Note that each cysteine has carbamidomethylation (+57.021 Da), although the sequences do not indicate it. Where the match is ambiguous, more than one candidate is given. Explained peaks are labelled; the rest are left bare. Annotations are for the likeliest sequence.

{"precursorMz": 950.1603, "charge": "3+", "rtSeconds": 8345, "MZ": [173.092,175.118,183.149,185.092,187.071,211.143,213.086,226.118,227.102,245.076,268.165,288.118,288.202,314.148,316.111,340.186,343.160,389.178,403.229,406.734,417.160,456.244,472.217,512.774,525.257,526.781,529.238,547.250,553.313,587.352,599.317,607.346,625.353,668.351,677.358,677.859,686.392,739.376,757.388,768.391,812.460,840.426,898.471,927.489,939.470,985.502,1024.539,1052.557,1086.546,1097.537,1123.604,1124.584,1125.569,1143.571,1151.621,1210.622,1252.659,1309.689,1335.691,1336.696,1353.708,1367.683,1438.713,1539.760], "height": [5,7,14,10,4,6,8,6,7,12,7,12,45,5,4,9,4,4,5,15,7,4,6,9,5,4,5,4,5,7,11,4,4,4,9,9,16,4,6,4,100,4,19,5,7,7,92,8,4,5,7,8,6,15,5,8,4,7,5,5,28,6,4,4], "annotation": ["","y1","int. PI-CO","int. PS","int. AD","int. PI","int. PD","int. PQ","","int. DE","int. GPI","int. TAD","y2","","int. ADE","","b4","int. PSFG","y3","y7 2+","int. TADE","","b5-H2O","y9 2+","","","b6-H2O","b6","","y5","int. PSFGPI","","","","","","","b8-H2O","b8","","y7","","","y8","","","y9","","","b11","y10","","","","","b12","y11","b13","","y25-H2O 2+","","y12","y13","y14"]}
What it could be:
1) SAPSFGPIGPWLVTADEVPDPQALDLR, probability 0.90
Elemental formula: C130H198N32O40
Monoisotopic mass: 2847.4443 Da
Matched intensity: 69%
Backbone bonds with an ion: 17 of 26
Source protein: Fumarylacetoacetate hydrolase family protein (SPO2435, Q5LQQ3)
Taxon: Ruegeria pomeroyi
Measured neutral mass: 2847.459 Da
Stretches of unproven order: S1-S4, F5-G6, P7-I8, G9-W11, P21-Q22, A23-L24
Probable second peptide in the scan: TAPEILWELGADVVPIGTSPDGLNINR (3+), giving 173.092 = b2, 625.353 = b6, 686.392 = y6, 898.471 = y8, 985.502 = y9, 1086.546 = y10, 1143.571 = y11, 1353.708 = y13

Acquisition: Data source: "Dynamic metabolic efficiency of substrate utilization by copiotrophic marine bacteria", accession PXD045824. Organisms in this study: Alteromonas macleodii and Ruegeria pomeroyi DSS-3. The sample: strain: DSS-3; material: cells; medium: acetate. enzyme=trypsin. MS/MS acquired on Orbitrap Fusion.